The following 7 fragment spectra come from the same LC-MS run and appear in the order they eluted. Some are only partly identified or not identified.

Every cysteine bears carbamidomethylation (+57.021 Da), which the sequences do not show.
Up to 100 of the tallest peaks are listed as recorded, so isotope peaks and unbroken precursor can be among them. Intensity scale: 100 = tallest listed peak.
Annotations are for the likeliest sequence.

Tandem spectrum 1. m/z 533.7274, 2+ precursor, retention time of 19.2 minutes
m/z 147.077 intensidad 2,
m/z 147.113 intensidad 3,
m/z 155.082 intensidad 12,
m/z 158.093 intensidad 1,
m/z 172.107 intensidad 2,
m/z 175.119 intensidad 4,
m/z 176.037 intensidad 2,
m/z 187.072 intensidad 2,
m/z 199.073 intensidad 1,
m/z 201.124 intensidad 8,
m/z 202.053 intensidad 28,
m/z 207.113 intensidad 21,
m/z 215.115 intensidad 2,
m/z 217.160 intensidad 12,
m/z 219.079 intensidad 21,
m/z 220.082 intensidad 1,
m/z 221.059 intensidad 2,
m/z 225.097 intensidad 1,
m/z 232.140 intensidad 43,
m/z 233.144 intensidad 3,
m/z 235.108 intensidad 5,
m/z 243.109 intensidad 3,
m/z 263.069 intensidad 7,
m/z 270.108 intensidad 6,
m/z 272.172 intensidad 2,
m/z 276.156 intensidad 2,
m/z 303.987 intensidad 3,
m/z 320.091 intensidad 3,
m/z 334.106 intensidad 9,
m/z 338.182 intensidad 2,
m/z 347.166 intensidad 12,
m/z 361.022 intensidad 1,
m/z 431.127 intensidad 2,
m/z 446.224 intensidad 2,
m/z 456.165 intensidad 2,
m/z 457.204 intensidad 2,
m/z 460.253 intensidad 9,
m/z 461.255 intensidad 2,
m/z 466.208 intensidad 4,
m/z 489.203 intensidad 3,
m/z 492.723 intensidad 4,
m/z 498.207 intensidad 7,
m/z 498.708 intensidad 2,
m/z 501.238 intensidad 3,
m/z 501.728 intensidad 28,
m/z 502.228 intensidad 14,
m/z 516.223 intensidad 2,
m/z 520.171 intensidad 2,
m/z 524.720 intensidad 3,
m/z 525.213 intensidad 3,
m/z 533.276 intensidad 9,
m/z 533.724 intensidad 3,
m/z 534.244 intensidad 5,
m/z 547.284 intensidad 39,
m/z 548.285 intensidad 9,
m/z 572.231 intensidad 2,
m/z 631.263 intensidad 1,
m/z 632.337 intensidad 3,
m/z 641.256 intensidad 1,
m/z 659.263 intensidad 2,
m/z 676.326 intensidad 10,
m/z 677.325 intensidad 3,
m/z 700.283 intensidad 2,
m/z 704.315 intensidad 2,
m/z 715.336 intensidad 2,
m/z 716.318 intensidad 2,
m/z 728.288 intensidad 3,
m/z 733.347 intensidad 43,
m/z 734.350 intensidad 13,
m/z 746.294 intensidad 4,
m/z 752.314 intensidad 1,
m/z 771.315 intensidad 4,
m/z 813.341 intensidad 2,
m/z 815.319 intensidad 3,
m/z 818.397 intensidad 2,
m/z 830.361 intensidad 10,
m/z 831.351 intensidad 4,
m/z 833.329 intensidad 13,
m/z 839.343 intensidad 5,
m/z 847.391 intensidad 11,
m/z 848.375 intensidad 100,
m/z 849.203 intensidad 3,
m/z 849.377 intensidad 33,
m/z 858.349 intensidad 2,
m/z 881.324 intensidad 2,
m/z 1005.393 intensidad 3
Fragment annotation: y8 (848.375); y2 (232.140); y7 (733.347); y5 (547.284); y8 13C (849.377); parent-CH4SO++ (501.728); b2 (219.079); parent-CH4SO++ 13C (502.228); y7 13C (734.350); b2-CH4SO (155.082); y3 (347.166); y8-H2O (830.361); y6 (676.326); y4 (460.253); b3 (334.106); y5 13C (548.285); internal SL (201.124); internal M[+15.9949]N[+0.9840] (263.069); y9++ (498.207); b3-CH4SO (270.108); y8-NH3 (831.351); y1 (175.119); b8-CH4SO (771.315); y9-CH4SO++ (466.208); parent++ (533.724); y6 13C (677.325); parent-NH3++ (525.213); y2 13C (233.144); parent-H2O++ (524.720); y9-H2O++ (489.203); internal M[+15.9949]N[+0.9840]G (320.091); y4 13C (461.255); y7-H2O (715.336); y7-NH3 (716.318); y9++ 13C (498.708); y2-NH3 (215.115); b5 (520.171); internal GE (187.072); b2 13C (220.082); y1-NH3 (158.093)
Peptide call: AM[+15.9949]N[+0.9840]GESLDGR
P(correct): 0.99
Other candidates: n/a
Precursor mass error: +0.5 ppm
Backbone bonds with an ion: 9 of 9
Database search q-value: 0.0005
Protein's organism: Bos taurus
Neutral mass: 1065.440 Da
Order taken from the database: none

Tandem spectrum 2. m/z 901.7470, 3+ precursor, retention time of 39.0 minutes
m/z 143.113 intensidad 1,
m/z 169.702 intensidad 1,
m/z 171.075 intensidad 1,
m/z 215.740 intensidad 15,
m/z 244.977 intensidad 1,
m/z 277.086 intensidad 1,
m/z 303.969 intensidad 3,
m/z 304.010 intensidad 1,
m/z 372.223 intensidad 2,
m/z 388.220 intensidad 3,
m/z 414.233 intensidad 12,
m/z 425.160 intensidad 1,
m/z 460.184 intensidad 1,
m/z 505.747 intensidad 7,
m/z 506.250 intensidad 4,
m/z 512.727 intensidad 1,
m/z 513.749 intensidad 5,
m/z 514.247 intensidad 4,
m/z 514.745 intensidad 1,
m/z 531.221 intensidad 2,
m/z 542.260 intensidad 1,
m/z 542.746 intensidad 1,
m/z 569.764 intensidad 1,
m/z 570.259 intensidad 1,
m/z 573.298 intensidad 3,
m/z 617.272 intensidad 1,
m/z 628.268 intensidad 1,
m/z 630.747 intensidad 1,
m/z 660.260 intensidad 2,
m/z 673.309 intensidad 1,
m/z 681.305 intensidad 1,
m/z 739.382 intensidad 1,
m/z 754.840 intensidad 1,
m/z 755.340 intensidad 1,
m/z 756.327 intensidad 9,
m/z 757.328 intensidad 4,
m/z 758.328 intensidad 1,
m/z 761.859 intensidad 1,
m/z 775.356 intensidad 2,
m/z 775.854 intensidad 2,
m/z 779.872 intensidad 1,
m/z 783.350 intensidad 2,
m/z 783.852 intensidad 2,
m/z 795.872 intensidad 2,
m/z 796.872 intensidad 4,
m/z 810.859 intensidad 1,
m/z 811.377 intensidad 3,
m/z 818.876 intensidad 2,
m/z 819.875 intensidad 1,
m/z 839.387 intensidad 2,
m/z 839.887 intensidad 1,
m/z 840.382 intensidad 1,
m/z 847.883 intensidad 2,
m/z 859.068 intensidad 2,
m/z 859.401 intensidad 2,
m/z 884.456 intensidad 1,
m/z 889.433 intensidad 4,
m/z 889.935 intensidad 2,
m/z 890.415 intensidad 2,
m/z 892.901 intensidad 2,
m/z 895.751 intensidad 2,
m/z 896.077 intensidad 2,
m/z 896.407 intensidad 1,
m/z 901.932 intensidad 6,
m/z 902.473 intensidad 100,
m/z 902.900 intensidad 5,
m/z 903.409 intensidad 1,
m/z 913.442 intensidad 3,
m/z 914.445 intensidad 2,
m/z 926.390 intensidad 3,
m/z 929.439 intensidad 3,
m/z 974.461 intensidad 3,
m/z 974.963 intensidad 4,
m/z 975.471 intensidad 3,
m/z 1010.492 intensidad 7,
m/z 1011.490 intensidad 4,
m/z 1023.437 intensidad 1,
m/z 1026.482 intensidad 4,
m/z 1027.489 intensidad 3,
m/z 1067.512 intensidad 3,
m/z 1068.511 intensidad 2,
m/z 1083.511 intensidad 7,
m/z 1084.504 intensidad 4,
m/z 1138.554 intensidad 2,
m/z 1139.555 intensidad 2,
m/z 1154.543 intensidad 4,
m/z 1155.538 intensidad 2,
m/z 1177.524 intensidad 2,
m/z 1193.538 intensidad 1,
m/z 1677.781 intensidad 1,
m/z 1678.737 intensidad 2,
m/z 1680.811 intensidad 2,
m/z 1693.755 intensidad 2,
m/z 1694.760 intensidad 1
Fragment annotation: b8 (756.327); y12 (1083.511); y11++ (513.749); y20++ (889.433); y22++ 13C (974.963); y11++ 13C (514.247); y11 (1026.482); b8 13C (757.328); y13 (1154.543); y24++ (1067.512); y22++ (974.461); y22++ 13C2 (975.471); y10 (929.439); y4 (388.220); b10 (926.390); y6 (573.298); y11 13C (1027.489); y18-NH3++ (783.852); b17++ (775.356); y20++ 13C (889.935); y19 (1680.811); b19++ (839.387); b17++ 13C (775.854); b13 (1177.524); y28+++ 13C (859.401); y28+++ (859.068); parent-H2O+++ 13C (896.077); y13 13C (1155.538); parent-H2O+++ (895.751); parent-H2O+++ 13C2 (896.407); b11 (1023.437); internal P[+15.9949]GDRGE (628.268); b19++ 13C2 (840.382); b8 13C2 (758.328); b18++ (810.859); internal P[+15.9949]G (171.075); b19 (1677.781); b15++ (673.309); y12++ (542.260); b19++ 13C (839.887); y11++ 13C2 (514.745); b6 (570.259)
Peptide call: GAP[+15.9949]GDRGEP[+15.9949]GPPGPAGFAGPP[+15.9949]GADGQP[+15.9949]GAK
P(correct): 0.25
Other candidates: GAP[+15.9949]GDRGEP[+15.9949]GPP[+15.9949]GPAGFAGPPGADGQP[+15.9949]GAK - 0.10
Neutral mass: 2702.219 Da

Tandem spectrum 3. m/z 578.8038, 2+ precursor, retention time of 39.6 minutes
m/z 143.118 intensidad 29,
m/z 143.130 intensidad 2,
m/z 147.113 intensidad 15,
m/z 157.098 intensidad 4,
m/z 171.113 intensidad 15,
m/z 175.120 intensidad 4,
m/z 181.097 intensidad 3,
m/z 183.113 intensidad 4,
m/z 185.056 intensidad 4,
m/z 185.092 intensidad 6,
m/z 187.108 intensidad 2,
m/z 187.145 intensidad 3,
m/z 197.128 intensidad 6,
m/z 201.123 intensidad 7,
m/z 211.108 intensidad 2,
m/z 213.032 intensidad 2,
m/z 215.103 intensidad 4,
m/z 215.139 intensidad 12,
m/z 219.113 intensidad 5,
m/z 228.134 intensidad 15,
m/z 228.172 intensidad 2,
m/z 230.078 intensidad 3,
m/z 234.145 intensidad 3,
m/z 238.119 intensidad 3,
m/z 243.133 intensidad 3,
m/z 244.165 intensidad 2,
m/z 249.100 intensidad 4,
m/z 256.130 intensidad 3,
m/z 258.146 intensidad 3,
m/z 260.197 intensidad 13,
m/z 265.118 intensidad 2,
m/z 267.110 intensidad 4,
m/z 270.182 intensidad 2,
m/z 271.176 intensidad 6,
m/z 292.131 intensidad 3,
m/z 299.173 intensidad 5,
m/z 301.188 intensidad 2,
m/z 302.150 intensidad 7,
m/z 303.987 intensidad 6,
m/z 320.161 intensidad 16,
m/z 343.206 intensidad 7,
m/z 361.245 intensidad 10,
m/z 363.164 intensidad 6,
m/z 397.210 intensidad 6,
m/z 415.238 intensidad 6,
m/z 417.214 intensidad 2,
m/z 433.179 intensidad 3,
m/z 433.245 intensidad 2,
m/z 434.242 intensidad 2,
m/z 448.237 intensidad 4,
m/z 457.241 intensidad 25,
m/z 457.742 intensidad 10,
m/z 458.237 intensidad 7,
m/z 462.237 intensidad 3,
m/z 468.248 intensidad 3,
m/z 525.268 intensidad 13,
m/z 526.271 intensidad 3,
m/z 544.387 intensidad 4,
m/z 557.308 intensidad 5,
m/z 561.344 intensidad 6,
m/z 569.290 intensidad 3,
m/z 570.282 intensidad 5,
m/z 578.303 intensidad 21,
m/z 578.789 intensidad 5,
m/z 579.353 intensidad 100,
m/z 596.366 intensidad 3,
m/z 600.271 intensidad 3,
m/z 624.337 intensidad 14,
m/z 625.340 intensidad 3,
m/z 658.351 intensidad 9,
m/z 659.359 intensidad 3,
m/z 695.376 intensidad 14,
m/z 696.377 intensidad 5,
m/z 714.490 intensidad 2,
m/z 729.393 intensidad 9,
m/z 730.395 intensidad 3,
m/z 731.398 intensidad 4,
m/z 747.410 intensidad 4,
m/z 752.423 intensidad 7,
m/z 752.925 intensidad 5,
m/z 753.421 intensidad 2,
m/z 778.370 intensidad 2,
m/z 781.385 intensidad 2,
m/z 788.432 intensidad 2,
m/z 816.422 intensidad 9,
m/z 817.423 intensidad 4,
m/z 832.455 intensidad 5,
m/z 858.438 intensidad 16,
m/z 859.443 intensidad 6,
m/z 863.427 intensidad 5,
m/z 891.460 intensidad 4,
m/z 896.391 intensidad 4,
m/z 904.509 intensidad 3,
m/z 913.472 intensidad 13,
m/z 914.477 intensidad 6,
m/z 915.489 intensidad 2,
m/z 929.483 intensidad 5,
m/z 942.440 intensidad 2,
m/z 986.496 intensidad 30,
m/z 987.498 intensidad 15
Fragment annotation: y9++ (457.241); parent++ (578.303); y9 (913.472); a2 (215.139); y9++ 13C (457.742); y8 (816.422); y6 (658.351); y7 (729.393); y4 (458.237); y3 (343.206); y9 13C (914.477); y5 (557.308); y9-H2O++ (448.237); y1 (175.120); y8 13C (817.423); y7 13C (730.395); y6 13C (659.359); parent-H2O++ (569.290); b2 (243.133)
Peptide call: ELPSATVDAPR isolated at M+1
P(correct): 0.99
Other candidates: n/a
Backbone bonds with an ion: 8 of 10
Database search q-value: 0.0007
Protein's organism: Bos taurus
Neutral mass: 1155.593 Da (M+1 peak)
Order taken from the database: E1-L2, A9-P10

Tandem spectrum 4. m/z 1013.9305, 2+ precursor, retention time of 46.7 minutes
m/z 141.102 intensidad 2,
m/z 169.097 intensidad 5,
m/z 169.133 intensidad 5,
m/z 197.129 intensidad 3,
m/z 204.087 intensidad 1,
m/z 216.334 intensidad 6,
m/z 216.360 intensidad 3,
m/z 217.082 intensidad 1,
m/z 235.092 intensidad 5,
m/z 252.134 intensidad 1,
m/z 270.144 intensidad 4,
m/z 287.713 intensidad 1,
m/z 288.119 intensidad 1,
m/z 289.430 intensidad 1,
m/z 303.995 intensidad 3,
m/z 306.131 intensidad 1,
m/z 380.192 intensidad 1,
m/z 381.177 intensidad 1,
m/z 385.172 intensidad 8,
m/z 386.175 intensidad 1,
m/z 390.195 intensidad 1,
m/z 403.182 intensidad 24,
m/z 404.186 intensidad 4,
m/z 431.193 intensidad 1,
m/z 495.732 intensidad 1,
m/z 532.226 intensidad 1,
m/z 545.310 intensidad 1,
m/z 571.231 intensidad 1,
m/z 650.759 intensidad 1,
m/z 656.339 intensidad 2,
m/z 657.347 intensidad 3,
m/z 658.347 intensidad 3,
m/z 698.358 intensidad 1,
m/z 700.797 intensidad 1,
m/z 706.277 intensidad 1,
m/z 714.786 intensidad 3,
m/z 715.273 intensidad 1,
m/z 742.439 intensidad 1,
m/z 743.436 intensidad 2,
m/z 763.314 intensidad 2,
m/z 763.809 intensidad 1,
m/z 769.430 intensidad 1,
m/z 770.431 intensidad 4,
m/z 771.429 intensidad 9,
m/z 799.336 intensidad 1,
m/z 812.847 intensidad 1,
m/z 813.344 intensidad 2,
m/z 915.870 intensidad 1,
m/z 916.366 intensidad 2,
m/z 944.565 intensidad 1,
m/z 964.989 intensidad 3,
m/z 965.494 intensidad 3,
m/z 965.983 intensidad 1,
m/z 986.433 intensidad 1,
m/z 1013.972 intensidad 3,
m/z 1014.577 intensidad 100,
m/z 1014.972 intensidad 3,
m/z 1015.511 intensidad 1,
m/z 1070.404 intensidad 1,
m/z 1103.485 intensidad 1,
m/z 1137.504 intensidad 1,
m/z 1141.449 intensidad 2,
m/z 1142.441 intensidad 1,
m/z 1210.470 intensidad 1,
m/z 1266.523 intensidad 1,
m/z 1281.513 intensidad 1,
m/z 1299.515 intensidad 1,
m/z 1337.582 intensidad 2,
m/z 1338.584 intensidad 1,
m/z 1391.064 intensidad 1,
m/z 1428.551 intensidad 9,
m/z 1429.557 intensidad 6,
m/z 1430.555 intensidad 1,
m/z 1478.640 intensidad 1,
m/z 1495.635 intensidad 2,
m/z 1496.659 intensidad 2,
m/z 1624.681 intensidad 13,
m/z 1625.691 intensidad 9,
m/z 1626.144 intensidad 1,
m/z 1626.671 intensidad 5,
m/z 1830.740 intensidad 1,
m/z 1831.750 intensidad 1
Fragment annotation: y4 (403.182); b15 (1624.681); b15 13C (1625.691); y4-H2O (385.172); y2 (235.092); a2 (169.133); internal PA (169.097); internal PAT (270.144); y4 13C (404.186); b2 (197.129); internal PA-CO (141.102); b15++ 13C (813.344); b12 (1337.582); y17++ 13C (916.366); b14 (1495.635); y3 (306.131); y17 (1830.740); y5 (532.226); b15++ (812.847); b11 (1266.523); y17 13C (1831.750); y4-H2O 13C (386.175); y3-H2O (288.119); internal PAT-H2O (252.134); y2-H2O (217.082); b12 13C (1338.584); internal PGFE (431.193); y17++ (915.870); b10 (1137.504)
Peptide call: PVPGFEEHEDEASAEPATD
P(correct): 0.90
Other candidates: n/a
Precursor mass error: +1.2 ppm
Backbone bonds with an ion: 8 of 18
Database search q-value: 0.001
Protein's organism: Bos taurus
Neutral mass: 2025.846 Da
Order taken from the database: P1-V2, P3-D10, S13-A14, T18-D19

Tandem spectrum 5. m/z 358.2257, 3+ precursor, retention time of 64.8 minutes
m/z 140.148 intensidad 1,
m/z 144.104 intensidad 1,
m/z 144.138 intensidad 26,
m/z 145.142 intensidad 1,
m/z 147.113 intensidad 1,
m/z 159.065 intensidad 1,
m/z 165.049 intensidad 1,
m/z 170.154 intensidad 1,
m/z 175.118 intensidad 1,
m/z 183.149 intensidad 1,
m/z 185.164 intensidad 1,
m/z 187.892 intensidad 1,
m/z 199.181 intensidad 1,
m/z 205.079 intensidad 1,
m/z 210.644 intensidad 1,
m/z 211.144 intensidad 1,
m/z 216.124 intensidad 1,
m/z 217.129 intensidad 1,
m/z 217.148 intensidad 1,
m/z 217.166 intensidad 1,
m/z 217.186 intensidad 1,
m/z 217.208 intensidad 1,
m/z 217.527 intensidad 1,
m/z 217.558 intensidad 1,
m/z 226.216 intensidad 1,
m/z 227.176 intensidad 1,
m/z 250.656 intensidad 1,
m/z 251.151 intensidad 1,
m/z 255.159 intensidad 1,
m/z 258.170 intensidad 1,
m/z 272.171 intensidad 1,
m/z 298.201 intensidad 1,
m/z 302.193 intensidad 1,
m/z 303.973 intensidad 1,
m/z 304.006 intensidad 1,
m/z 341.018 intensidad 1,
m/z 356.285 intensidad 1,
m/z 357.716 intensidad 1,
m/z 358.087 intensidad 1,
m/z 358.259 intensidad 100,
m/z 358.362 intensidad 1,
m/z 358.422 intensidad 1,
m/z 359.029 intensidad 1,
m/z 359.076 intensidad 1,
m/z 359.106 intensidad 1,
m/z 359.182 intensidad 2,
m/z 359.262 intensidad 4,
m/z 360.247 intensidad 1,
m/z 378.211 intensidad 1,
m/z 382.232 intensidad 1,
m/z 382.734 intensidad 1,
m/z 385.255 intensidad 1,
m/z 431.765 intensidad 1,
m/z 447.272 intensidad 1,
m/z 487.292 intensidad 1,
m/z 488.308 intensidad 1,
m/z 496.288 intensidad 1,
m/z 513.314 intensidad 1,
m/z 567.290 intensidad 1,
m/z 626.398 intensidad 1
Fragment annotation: y6++ (382.232); y6+++ (255.159); y4 (513.314); y5 (626.398); y7++ (431.765); y1 (175.118); y6++ 13C (382.734); a2 (183.149); y2 (272.171); y4-NH3 (496.288); y3 (385.255); y8++ (488.308); b2 (211.144); b4 (447.272)
Peptide call: PLVHLQLPR
P(correct): 0.85
Other candidates: n/a
Precursor mass error: -0.0 ppm
Backbone bonds with an ion: 8 of 8
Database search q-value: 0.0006
Protein's organism: Bos taurus
Neutral mass: 1071.655 Da
Order taken from the database: none

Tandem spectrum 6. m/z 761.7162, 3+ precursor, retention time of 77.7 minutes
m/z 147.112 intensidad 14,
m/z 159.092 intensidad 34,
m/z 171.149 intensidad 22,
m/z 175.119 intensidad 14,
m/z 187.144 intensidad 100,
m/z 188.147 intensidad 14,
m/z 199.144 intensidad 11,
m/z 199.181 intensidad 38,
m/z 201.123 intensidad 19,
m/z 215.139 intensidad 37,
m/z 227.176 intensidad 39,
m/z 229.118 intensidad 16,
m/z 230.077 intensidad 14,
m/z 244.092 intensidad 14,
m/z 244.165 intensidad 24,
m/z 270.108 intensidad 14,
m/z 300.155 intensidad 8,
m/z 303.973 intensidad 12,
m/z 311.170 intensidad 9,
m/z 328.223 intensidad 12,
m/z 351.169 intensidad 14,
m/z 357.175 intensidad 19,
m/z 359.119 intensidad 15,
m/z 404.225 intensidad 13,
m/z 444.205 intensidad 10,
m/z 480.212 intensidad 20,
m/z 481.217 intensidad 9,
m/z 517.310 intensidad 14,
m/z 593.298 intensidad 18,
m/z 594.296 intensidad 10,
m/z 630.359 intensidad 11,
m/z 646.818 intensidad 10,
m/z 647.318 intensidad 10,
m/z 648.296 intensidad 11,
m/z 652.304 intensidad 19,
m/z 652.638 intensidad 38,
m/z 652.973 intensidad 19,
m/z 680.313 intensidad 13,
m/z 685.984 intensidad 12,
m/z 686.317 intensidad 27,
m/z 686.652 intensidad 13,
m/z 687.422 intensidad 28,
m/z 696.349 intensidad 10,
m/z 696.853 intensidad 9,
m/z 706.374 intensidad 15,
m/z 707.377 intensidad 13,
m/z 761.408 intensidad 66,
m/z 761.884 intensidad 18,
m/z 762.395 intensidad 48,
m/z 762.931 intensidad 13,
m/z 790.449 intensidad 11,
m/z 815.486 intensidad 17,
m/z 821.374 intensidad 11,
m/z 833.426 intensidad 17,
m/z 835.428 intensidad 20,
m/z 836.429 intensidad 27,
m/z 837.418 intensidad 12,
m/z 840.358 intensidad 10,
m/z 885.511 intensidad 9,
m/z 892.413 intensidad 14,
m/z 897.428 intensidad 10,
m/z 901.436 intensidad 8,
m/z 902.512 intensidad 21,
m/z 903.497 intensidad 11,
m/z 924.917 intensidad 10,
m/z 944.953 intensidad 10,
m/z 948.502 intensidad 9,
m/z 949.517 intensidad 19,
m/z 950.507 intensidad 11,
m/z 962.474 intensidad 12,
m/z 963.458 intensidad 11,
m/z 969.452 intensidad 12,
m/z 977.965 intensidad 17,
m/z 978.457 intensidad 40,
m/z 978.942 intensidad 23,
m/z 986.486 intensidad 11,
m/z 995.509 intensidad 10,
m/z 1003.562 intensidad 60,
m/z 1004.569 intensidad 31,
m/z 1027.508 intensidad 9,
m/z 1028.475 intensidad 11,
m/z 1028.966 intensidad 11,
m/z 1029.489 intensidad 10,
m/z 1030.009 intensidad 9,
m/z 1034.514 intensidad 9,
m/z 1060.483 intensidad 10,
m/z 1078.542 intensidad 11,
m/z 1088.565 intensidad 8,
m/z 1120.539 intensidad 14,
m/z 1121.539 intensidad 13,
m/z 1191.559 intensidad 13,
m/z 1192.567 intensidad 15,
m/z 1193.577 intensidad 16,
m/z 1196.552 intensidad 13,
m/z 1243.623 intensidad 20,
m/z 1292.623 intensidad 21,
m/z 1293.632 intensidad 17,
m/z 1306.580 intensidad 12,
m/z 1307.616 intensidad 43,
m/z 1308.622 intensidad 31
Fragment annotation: b2 (227.176); y18+++ 13C (652.638); a2 (199.181); y19+++ 13C (686.317); y12 (1292.623); y18+++ (652.304); y18+++ 13C2 (652.973); y7 (833.426); y12 13C (1293.632); y1 (175.119); y10 (1120.539); y10 13C (1121.539); y19+++ 13C2 (686.652); y8 (962.474); b3 (328.223); y19+++ (685.984); y19++ (1028.475); y12++ 13C (647.318); y13++ (696.349); y12++ (646.818); y13++ 13C (696.853)
Peptide call: LLTPGDYMVTASAEGYHTVTR isolated at M+1
P(correct): 0.90
Other candidates: n/a
Backbone bonds with an ion: 8 of 20
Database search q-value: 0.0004
Protein's organism: Bos taurus
Neutral mass: 2282.127 Da (M+1 peak)
Order taken from the database: P4-M8, T10-A11, S12-A13, G15-T20

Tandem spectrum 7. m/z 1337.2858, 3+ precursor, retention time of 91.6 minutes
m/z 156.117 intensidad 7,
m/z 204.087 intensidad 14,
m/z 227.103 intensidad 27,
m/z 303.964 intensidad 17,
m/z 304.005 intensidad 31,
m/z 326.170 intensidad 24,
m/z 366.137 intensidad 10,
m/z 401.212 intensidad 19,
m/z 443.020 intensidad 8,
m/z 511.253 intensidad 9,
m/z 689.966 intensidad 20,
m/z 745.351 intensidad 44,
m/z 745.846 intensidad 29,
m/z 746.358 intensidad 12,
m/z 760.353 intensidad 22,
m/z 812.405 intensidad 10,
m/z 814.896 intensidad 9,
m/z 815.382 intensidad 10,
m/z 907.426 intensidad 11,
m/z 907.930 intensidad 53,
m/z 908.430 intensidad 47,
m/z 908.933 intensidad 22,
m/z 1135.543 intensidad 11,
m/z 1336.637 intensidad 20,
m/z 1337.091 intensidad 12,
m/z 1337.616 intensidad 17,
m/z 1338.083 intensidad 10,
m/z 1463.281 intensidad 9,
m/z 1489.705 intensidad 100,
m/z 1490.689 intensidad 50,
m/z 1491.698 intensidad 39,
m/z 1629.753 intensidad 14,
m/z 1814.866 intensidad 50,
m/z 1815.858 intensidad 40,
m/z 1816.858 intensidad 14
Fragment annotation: y14 (1489.705); y17++ (907.930); y17 (1814.866); y17++ 13C (908.430); y14++ (745.351); y17 13C (1815.858); internal EP (227.103); internal PEV (326.170); y7 (760.353); y17++ 13C2 (908.933); y3 (401.212); y17 13C2 (1816.858); b17 (1629.753); y10 (1135.543); y8 (907.426); b9 (812.405); y4-H2O (511.253)
Peptide call: ETSPVGAGLMQADGSN[+0.9840]IYTATEPEVPAGEEVFGSSQPER isolated at M+1
P(correct): 0.35
Other candidates: ETSPVGAGLMQ[+0.9840]ADGSNIYTATEPEVPAGEEVFGSSQPER isolated at M+1 - 0.15; ETSPVGAGLMQADGSNIYTATEPEVPAGEEVFGSSQPER isolated at M+2 - 0.10
Neutral mass: 4008.836 Da (M+1 peak)

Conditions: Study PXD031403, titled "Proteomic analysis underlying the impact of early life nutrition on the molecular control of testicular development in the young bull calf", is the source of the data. Source species: Bos taurus. Recorded for this sample: material: testes parenchyma. The protein sample was treated with trypsin for digestion. MS2 spectra: HCD, acquired on Q Exactive.